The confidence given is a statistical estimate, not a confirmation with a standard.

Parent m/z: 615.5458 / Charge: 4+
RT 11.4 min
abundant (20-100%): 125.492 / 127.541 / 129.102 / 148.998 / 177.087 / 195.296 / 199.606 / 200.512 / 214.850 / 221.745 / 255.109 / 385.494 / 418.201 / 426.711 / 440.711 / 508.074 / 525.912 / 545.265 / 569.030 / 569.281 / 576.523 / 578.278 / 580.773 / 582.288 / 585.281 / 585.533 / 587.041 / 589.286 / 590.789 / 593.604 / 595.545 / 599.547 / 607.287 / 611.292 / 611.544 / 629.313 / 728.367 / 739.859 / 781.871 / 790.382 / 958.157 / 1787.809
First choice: DRPLM[Oxidation]NHTGGEQNHKHKTGQAS [60%]
Precursor neutral mass: 2458.154 Da
Ion assignments: 177.087 is y2, 728.367 is y7, 739.859 is y14²⁺, 790.382 is y15²⁺, 629.313 is b5, 440.711 is b7²⁺, 781.871 is y15-NH3²⁺, 255.109 is b2-NH3, 599.547 is p-CH4SO⁴⁺, 611.292 is p-NH3⁴⁺, 611.544 is p-NH3⁴⁺ 13C

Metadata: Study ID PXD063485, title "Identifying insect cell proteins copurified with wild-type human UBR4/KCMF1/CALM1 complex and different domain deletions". Organism: Trichoplusia ni. Digestion protease: Asp-N. Spectra were acquired by HCD fragmentation; the instrument was Orbitrap Exploris 480.